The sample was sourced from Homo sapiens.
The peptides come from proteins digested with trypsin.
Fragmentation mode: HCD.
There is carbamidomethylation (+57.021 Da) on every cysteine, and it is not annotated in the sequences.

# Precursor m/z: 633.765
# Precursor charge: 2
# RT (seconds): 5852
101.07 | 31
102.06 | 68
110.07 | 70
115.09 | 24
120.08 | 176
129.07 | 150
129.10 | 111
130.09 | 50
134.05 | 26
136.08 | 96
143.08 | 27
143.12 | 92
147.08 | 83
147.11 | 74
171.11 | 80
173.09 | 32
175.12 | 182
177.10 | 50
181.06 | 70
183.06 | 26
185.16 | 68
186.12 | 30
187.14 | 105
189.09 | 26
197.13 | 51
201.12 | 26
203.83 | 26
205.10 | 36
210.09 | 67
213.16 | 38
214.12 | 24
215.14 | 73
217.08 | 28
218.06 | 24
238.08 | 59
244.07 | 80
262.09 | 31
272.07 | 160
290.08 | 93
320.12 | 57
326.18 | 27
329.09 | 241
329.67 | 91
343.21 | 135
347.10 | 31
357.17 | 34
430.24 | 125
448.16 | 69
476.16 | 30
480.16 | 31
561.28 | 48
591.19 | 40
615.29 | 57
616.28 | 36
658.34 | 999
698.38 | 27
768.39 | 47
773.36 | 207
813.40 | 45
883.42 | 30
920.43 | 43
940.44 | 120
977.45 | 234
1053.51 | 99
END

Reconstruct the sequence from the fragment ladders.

The precursor at m/z 633.765 with charge 2+ has a neutral mass of 1265.515 Da.

y ions read from the C-terminal end; the starting point is water plus a proton (19.018):
y1 175.12: +156.10 = R
y3 343.21: +168.09 = tentatively A + P, order unknown
y4 430.24: +87.03 = S
y5 561.28: +131.04 = M
y6 658.34: +97.06 = P
y7 773.36: +115.02 = D
y8 920.43: +147.07 = F
y9 977.45: +57.02 = G
Last y ion to whole peptide (MH+): 289.07 = tentatively C(+57.02) + E, order unknown

b ions in order from the N-terminus, measured from a proton (1.007):
b2 290.08: +289.07 = tentatively C(+57.02) + E, order unknown
b3 347.10: +57.02 = G

From these steps alone: [gap 289.07]GFDPMS[gap 168.09]R.

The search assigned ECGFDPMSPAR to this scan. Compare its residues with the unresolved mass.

Gap 289.07 -> EC[+57.0215] (289.073)
Gap 168.09 -> PA (168.090)
The peptide's calculated mass is 1265.517 Da.

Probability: 99%
Marked peaks: 102.06 is a(1); 120.08 is immonium F; 175.12 is y(1); 177.10 is int(GF-28); 205.10 is int(GF); 218.06 is int(CG); 262.09 is a(2); 272.07 is b(2)-18; 290.08 is b(2); 320.12 is int(GFD); 326.18 is y(3)-17; 329.09 is b(3)-18; 329.67 is y(6)^2+; 343.21 is y(3); 347.10 is b(3); 430.24 is y(4); 476.16 is b(4)-18; 480.16 is int(CGFD); 561.28 is y(5); 591.19 is b(5)-18; 658.34 is y(6); 773.36 is y(7); 920.43 is y(8); 977.45 is y(9)